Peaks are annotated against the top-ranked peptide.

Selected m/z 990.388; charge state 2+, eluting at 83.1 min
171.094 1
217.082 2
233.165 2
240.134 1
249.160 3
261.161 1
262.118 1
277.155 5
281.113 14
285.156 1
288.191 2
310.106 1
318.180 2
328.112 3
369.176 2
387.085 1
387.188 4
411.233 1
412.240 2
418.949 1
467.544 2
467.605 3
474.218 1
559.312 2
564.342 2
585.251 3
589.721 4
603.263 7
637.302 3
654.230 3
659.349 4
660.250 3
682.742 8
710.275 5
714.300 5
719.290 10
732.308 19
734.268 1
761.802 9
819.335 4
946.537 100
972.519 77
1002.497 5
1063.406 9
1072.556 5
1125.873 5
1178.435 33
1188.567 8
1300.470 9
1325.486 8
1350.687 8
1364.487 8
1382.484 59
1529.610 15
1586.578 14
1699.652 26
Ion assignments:
281.11	y2
387.19	b3
474.22	b4
603.26	b5
732.31	b6
819.34	b7
1063.41	b9
1178.44	b10
589.72	b10(2+)
1382.48	b12
1586.58	b14
1699.65	b15
637.30	y6-18
240.13	b2-18
369.18	b3-18
585.25	b5-18
714.30	b6-18
654.23	b11-18(2+)
1364.49	b12-18
682.74	b12-18(2+)
217.08	ES internal
233.17	LF-28 internal
261.16	LF internal
262.12	GFG internal
318.18	FGL internal
Best candidate: KEESEESEDDM[Oxidation]GFGLFD - 0.99
Modifications: oxidation on M11
Intensity explained: 44%
Backbone bonds with an ion: 10 of 16
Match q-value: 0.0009
Taxon: Mus musculus
Observed mass: 1978.761 Da
Order not shown by the fragments: K1-E3, E8-D9, M11-G12, F13-G14, F16-D17

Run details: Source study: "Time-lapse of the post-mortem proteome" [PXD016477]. Taxon: Mus musculus. The sample: strain: CBB6F1; material: mandible (dentary); genotype: wild type; treatment: post-mortem at 21 °C; time: 24 h post-mortem. The proteins were cleaved with trypsin. The peptides were measured on Q Exactive.